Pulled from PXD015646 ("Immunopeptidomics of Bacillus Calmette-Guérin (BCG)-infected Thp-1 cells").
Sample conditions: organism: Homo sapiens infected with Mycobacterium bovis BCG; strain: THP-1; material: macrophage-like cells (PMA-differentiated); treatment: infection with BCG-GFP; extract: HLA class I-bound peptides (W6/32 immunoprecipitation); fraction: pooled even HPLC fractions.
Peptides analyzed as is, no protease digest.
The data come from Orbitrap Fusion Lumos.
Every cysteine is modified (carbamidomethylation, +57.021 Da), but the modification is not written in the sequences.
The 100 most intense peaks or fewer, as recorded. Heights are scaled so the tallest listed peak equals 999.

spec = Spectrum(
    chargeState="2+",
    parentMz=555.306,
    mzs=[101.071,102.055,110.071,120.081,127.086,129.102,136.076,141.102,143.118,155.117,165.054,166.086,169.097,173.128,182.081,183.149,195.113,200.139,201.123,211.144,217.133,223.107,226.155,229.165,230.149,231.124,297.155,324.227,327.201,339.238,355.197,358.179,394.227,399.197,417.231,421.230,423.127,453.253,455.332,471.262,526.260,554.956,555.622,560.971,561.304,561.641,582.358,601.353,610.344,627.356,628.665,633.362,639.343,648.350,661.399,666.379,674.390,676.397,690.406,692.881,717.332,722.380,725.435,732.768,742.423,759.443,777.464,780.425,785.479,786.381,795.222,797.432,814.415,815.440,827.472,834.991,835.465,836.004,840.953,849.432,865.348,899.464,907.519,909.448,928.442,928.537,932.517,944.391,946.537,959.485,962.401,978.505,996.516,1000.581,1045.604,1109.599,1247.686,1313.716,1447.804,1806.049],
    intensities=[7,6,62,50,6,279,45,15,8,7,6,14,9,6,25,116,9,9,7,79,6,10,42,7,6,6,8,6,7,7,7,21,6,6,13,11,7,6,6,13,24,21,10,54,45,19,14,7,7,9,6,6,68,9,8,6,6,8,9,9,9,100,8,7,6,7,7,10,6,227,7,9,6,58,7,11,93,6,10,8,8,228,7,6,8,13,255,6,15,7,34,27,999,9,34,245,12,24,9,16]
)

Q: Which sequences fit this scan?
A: IPIM[+15.9949]LRSTY
Assignment confidence: 99%

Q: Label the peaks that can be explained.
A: y8 996.516, y8-CH4SO 932.517, p 1109.599, y7 899.464, y6 786.381, a2 183.149, y6-CH4SO 722.380, y7-CH4SO 835.465, b2 211.144, y5 639.343, Imm-Y 136.076, y8-H2O 978.505, y1 182.081, y4 526.260, PIM[+15.9949] internal 358.179, b4 471.262, b7 827.472, b3 324.227, b4-H2O 453.253

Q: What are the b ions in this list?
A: b2, b3, b4 and b7.

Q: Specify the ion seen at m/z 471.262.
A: The peak at m/z 471.262 is b4: the first 4 residues (IPIM), charge 1+.